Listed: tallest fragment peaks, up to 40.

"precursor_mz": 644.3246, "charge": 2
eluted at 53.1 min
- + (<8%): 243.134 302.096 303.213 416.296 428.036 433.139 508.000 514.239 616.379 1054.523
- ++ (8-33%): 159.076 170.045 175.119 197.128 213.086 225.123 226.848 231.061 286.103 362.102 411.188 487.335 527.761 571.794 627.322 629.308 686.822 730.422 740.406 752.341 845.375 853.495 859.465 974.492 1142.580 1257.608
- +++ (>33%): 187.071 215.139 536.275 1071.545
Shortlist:
1. DSTMIIISHDR	good, 90%
Monoisotopic mass: 1286.6289 Da | Share of listed intensity explained: 9% | Backbone bonds with an ion: 5 of 10 | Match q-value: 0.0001 | Protein match: Probable ATP-binding protein YbiT (ybiT, P0A9U5) | Residues: 202-212 | Species: Escherichia coli
Fragment annotation:
- y1, 175.12
- b3-H2O, 286.10
- y4, 514.24
- y5, 627.32
- y6, 740.41
- y7, 853.50
Likely also present: ELGEMDDAPDENEALKR, charge 3, m/z 644.62; its peaks: b2 243.13, y2 303.21, y3 416.30, y4 487.34, y5 616.38, y6 730.42, y7 859.47, y8 974.49, y9 1071.55, y10 1142.58, y11 1257.61

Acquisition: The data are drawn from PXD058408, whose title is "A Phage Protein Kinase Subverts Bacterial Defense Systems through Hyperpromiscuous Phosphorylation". Organism(s): Escherichia coli. Protease used: trypsin. For these spectra the fragmentation method was HCD.